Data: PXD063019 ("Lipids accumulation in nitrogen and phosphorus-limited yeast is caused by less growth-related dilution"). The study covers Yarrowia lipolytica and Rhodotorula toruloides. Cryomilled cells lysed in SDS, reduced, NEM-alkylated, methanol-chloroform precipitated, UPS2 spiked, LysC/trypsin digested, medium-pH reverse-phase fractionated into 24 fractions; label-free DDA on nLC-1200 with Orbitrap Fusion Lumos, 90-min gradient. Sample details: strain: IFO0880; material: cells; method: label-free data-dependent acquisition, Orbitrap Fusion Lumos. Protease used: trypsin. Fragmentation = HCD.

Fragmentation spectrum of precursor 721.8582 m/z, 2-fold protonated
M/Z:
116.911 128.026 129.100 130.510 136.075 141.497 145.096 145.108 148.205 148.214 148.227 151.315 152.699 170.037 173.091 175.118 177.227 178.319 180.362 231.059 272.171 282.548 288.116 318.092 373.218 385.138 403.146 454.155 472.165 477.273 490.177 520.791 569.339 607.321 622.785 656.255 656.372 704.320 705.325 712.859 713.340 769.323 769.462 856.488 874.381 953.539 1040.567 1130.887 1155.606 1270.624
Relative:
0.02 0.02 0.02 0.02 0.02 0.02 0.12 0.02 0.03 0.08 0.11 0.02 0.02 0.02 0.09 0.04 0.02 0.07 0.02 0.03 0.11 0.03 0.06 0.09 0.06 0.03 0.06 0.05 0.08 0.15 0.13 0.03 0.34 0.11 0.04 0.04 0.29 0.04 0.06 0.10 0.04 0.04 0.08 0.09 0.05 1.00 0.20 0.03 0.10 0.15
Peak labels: y1 +R at 175.118, y2 +P at 272.171, y3 +T at 373.218, y5 +PV at 569.339, y6 +S at 656.372, y7 +L at 769.462, y8 +S at 856.488, y9 +P at 953.539, y9^2 at 477.273, y10 +S at 1040.567, y10^2 at 520.791, y11 +D at 1155.606, y12 +D at 1270.624, b2 +TA at 173.091, b3 +D at 288.116, b4 +D at 403.146, b5 +S at 490.177, b9 at 874.381, b4-H2O at 385.138, b5-H2O at 472.165, b7-H2O at 656.255, a2 at 145.096, parent-H2O^2 at 712.859, parent-NH3^2 at 713.340, DD internal at 231.059, DDS internal at 318.092
Likeliest peptide: TADDSPSLSPVTPR
How sure: 99%
Mods: none
Molecular formula: C60H99N17O24
Theoretical neutral mass: 1441.7049 Da
Cleavages seen: 11 of 13
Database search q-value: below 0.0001
Stretches of unproven order: T1-A2, P10-V11